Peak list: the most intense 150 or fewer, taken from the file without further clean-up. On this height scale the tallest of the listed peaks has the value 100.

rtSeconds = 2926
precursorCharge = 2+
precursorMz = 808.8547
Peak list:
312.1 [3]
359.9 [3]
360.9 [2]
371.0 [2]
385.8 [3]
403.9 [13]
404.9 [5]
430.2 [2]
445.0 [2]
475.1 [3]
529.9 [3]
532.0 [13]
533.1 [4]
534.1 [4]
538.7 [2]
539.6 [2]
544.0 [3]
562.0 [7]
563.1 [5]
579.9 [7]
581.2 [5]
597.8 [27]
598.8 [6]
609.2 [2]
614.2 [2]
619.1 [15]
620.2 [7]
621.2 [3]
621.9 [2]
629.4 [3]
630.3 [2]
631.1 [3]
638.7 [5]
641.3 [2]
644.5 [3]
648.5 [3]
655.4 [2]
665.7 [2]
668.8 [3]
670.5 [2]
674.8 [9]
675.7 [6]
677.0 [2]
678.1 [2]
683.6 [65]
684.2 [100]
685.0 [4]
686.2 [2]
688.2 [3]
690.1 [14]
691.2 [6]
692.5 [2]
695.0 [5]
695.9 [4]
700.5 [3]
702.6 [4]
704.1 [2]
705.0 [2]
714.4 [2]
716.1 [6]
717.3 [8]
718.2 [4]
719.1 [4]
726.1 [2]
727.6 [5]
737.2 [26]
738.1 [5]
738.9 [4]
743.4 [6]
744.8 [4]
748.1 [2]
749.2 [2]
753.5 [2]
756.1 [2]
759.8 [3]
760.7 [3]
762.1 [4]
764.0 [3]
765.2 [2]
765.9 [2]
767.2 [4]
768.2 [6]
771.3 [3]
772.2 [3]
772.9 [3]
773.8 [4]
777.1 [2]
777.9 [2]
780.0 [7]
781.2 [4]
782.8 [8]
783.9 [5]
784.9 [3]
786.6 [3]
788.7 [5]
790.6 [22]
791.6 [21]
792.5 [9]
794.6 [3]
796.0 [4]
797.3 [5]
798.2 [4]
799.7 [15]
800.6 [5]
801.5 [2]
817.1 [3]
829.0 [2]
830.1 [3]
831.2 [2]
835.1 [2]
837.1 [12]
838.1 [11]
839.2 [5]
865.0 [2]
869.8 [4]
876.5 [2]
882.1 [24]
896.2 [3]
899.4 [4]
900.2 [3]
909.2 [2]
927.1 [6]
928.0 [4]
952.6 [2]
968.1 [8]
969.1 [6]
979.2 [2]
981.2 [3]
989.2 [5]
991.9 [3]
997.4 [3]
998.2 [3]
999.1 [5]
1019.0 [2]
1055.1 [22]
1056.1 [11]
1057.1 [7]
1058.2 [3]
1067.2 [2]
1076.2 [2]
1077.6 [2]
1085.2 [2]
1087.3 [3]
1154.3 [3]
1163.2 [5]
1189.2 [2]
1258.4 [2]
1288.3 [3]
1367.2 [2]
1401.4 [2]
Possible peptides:
* YSPDVSMFASGDANR (99%)
Mods: none | Monoisotopic mass: 1615.6937 Da | Error: +0.7 ppm | Share of listed intensity explained: 32% | Backbone bonds with an ion: 9 of 14 | Observed mass: 1615.695 Da | Order taken from the database: Y1-S2, P3-D4, G11-D12, A13-R15
Assigned peaks: 359.9 y3 +ANR, 532.0 y5 +GD, 619.1 y6 +S, 690.1 y7 +A, 837.1 y8 +F, 968.1 y9 +M, 1055.1 y10 +S, 1154.3 y11 +V, 684.2 y13++ +PD, 562.0 b5, 927.1 b8 +SMF, 998.2 b9 +A, 1085.2 b10 +S, 674.8 y13-H2O++, 445.0 b4-H2O, 544.0 b5-H2O, 631.1 b6-H2O, 762.1 b7-H2O, 909.2 b8-H2O, 1067.2 b10-H2O, 799.7 p-H2O++, 533.1 y5 isotope, 620.2 y6 isotope, 691.2 y7 isotope, 969.1 y9 isotope, 1056.1 y10 isotope

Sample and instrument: Untargeted LC-MS runs of samples labelled Opuntia (prickly pear cactus), in two groups coded E and EndoR that were acquired on different occasions. Protease used: trypsin. Spectra were acquired by CID fragmentation. Fragment masses are of low resolution, good to about 0.5 m/z.